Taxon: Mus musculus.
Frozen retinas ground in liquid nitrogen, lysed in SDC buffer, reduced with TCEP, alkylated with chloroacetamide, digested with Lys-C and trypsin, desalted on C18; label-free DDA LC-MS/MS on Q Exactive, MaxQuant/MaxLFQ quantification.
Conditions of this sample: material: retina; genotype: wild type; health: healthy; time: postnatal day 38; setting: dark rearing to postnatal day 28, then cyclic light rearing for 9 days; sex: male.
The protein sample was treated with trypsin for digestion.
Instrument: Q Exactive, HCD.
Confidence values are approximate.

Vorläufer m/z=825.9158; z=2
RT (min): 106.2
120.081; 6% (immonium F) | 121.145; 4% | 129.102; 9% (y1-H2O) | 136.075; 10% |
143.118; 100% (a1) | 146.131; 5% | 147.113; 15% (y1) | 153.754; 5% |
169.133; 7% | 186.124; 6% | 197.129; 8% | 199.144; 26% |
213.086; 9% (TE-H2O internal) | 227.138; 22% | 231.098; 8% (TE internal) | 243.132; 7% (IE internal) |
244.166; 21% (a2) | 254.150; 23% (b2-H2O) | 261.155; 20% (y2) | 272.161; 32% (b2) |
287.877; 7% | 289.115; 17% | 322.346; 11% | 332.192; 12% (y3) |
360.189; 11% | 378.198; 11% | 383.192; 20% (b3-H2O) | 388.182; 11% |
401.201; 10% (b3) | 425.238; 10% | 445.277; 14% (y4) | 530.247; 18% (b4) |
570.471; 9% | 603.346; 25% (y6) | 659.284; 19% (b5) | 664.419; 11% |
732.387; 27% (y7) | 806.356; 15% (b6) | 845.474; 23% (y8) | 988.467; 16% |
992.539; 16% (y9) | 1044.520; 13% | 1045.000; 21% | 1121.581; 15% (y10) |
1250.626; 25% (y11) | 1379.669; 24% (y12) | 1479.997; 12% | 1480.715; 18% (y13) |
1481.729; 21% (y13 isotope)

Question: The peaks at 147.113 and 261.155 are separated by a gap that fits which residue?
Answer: Delta = 114.042; match: asparagine (N) (residue mass 114.043).

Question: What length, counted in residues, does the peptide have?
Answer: The peptide has 14 residues.

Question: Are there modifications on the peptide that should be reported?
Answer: Yes, the following: carbamidomethylation on the N-terminus.

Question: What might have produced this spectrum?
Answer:
- (+57.02)-LTEEEFIEGTLANK (90%)

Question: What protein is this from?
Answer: Recoverin (Rcvrn, P34057), residues 167 to 180.

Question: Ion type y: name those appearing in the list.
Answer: y1, y2, y3, y4, y6, y7, y8, y9, y10, y11, y12 and y13.